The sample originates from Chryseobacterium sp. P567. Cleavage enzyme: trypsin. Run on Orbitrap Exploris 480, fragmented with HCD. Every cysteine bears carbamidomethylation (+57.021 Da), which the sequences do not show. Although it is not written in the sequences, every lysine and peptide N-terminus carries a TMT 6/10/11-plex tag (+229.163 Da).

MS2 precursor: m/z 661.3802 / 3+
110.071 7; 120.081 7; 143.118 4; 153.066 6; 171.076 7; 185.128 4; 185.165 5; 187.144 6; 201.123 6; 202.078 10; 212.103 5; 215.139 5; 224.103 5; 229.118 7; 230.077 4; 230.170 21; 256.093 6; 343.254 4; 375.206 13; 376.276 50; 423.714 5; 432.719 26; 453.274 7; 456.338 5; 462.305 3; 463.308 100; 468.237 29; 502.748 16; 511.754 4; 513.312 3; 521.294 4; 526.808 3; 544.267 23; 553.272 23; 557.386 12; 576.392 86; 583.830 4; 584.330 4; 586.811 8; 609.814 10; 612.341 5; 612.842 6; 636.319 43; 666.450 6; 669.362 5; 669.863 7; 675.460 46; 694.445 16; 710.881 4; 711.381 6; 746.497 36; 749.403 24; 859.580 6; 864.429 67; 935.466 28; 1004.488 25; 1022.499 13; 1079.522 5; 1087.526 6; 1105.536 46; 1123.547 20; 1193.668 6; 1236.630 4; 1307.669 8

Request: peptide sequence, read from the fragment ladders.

Taking the precursor at m/z 661.3802 with its charge of 3+, we get a neutral mass of 1981.119 Da.

Reading from the C-terminal end, the y series starts at water plus a proton (19.018):
y1 376.276: +357.258 = K(+229.16)
y2 463.308: +87.032 = S
y3 576.392: +113.084 = L/I
y4 675.460: +99.068 = V
y5 746.497: +71.037 = A
y6 859.580: +113.083 = L/I
Gap between the last y ion and the whole peptide (MH+): 1122.55 = a gap of unknown composition

Starting from a proton (1.007), the b series reads from the N-terminus:
b? 521.294: +520.287 = a gap consistent with Q + Y, after taking off the terminal +229.16
b? 636.319: +115.025 = D
b? 749.403: +113.084 = L/I
b? 864.429: +115.026 = D
b? 935.466: +71.037 = A
b? 1022.499: +87.033 = S
b? 1123.547: +101.048 = T
b? 1236.630: +113.083 = L/I
b? 1307.669: +71.039 = A

The steps fix [520.287]DLDASTLAVLSK, where a mass stands for residues that they leave open. Any L could be I.

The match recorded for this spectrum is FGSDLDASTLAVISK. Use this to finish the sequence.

(tmt)-FGS weighs 520.285, for the gap of 520.287.
Whole peptide: calculated 1981.114 Da, measured 1981.119.

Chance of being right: 0.99
Annotated peaks: 120.081 imm F, 185.128 LA internal, 187.144 TL-CO internal, 201.123 IS internal, 215.139 TL internal, 229.118 DL internal, 230.170 cleaved tag, 376.276 y1+, 463.308 y2+, 521.294 b3+, 576.392 y3+, 636.319 b4+, 675.460 y4+, 746.497 y5+, 749.403 b5+, 859.580 y6+, 864.429 b6+, 935.466 b7+, 1004.488 b8-H2O+, 1022.499 b8+, 1105.536 b9-H2O+, 1123.547 b9+, 1236.630 b10+, 1307.669 b11+